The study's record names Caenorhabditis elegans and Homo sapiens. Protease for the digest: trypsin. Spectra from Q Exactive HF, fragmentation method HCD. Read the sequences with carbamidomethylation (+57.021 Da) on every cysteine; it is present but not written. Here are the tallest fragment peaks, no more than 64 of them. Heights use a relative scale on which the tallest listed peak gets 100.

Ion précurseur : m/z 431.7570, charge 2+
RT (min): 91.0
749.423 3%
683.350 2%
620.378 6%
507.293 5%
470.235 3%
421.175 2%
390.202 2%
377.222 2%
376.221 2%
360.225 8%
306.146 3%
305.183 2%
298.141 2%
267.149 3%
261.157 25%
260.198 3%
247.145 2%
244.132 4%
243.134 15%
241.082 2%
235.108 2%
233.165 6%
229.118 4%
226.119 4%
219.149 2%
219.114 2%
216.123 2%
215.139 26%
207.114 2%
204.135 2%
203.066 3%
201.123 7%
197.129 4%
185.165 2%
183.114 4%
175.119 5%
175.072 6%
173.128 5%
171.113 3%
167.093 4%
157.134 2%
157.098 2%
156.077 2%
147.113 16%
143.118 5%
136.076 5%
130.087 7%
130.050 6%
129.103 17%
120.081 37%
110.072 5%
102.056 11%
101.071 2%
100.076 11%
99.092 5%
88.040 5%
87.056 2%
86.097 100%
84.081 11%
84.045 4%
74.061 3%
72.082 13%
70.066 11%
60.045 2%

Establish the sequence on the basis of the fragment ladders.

A precursor at m/z 431.7570 with charge 2+ means a neutral mass of 861.499 Da.

y ladder from the C-terminus, baseline water + proton = 19.018:
y1 147.113: +128.095 = K
y2 261.157: +114.044 = N
y3 360.225: +99.068 = V
y4 507.293: +147.068 = F
y5 620.378: +113.085 = L/I
y6 749.423: +129.045 = E
From: last y ion; to: whole peptide (MH+); difference: 113.08 = L/I

The peptide comes out as LELFVNK, calculated mass 861.496 Da. Caveat: nothing in these steps tells L from I.

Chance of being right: 99%
Ions assigned:
86.097,immonium L/I
120.081,immonium F
215.139,a2
261.157,y2
129.103,y1-H2O
147.113,y1
243.134,b2
72.082,immonium V
102.056,immonium E
84.081,immonium K-NH3
360.225,y3
130.087,y1-NH3
620.378,y5
507.293,y4
84.045,immonium E-H2O
244.132,y2-NH3
749.423,y6
219.149,int FV-CO
390.202,int ELF
87.056,immonium N
247.145,int FV